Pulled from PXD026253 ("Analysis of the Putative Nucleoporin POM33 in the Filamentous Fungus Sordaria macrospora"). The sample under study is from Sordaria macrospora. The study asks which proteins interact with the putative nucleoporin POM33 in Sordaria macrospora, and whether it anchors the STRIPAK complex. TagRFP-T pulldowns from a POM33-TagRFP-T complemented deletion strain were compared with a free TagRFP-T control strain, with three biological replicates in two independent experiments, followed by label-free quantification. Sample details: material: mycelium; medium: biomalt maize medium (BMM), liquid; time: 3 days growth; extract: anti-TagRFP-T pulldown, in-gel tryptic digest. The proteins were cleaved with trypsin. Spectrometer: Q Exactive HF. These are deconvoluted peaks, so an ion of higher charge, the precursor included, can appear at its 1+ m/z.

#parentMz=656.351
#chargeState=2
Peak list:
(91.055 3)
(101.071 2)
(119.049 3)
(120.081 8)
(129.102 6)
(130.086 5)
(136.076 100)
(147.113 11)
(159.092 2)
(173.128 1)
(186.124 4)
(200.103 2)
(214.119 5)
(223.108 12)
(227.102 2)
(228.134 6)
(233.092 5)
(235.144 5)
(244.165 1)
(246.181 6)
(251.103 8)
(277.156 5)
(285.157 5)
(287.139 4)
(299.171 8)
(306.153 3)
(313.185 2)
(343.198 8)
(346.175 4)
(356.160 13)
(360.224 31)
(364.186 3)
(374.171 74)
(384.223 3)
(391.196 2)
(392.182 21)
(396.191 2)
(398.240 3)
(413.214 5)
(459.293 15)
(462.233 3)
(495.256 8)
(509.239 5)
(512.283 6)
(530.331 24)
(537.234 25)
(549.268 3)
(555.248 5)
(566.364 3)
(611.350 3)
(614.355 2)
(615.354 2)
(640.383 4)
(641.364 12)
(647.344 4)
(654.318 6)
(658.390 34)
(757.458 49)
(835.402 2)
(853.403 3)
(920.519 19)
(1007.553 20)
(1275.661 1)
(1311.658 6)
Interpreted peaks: [(147.113, "y1+ +K"), (246.181, "y2+ +V"), (360.224, "y3+ +N"), (459.293, "y4+ +V"), (530.331, "y5+ +A"), (658.390, "y6+ +Q"), (757.458, "y7+ +V"), (920.519, "y8+ +Y"), (1007.553, "y9+ +S"), (392.182, "b3+ +(+27.99)-LYS"), (555.248, "b4+ +Y"), (654.318, "b5+ +V"), (853.403, "b7+ +QA"), (129.102, "y1-H2O+"), (130.086, "y1-NH3+"), (343.198, "y3-NH3+"), (641.364, "y6-NH3+"), (287.139, "b2-H2O+"), (374.171, "b3-H2O+"), (537.234, "b4-H2O+"), (835.402, "b7-H2O+"), (277.156, "a2+"), (364.186, "a3+"), (647.344, "precursor-H2O++"), (186.124, "int VN-CO"), (200.103, "int QA"), (214.119, "int VN"), (223.108, "int YS-CO"), (228.134, "int VQ"), (233.092, "int YS-H2O"), (251.103, "int YS"), (285.157, "int AVN"), (299.171, "int VQA"), (313.185, "int VNV"), (384.223, "int AVNV"), (391.196, "int YVQ"), (398.240, "int VQAV"), (413.214, "int QAVN"), (462.233, "int YVQA"), (101.071, "Q immonium"), (136.076, "Y immonium")]
Candidates, best first:
- (+27.99)-LYSYVQAVNVK, probability 0.90
Mods: formylation on the N-terminus; Molecular formula: C61H94N14O18; Calculated monoisotopic mass: 1310.6871 Da; Explained intensity: 86%; From protein: 60S ribosomal protein L31 (SMACR_01613, A0A8S9A328); Residues: 100-110; Taxon: Sordaria macrospora; Neutral mass: 1310.687 Da